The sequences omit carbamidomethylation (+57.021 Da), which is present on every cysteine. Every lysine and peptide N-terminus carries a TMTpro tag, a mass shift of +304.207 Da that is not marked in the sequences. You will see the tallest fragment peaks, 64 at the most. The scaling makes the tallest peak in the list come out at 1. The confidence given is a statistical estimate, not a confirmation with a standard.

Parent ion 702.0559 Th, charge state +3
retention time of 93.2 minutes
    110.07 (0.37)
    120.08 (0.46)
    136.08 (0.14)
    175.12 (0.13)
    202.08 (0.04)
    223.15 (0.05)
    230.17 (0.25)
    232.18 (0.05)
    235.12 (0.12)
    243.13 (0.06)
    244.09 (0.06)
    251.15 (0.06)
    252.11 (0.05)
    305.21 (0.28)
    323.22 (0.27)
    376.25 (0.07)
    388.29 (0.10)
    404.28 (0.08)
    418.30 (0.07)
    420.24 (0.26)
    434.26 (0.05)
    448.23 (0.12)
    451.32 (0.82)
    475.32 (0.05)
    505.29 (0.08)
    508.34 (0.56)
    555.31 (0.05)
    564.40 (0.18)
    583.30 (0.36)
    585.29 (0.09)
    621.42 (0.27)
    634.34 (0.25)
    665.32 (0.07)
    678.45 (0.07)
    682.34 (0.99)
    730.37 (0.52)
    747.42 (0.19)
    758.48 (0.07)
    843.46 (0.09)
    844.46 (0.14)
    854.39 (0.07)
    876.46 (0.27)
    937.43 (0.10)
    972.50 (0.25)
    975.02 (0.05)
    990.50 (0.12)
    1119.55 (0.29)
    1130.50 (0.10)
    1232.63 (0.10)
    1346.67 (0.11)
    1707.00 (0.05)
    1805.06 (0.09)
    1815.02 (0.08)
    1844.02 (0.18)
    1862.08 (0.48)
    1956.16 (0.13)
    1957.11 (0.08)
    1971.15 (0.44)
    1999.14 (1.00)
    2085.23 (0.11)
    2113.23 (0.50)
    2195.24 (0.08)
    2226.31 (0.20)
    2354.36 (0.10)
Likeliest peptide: AEELENELNHLGK [almost certain, 99%]
Monoisotopic mass: 2103.1457 Da; Precursor mass error: +0.1 ppm; Intensity explained: 32%; Cleavages seen: 12 of 12; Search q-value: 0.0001; Taxon: Mus musculus; Neutral mass: 2103.146 Da
Labelled peaks:
451.32 → y1
508.34 → y2
110.07 → imm(H)
1119.55 → b7
305.21 → intact tag
876.46 → b5
621.42 → y3
972.50 → b6-H2O
634.34 → b3
747.42 → b4
990.50 → b6
1346.67 → b9
1232.63 → b8
505.29 → b2
376.25 → b1
758.48 → y4
Probable second peptide in the scan: DYFLEFEGDPHCLR (3+, m/z 701.34): y1 175.12, y3 448.23, b2 583.30, y4 585.29, y5 682.34, b3 730.37, b4 843.46, y7 854.39, y9 1130.50

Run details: The material is from Mus musculus. Sample details: material: chondrocytes; extract: total protein (unenriched); fraction: 07. Digestion of the proteins employed trypsin. Instrument: Orbitrap Fusion Lumos.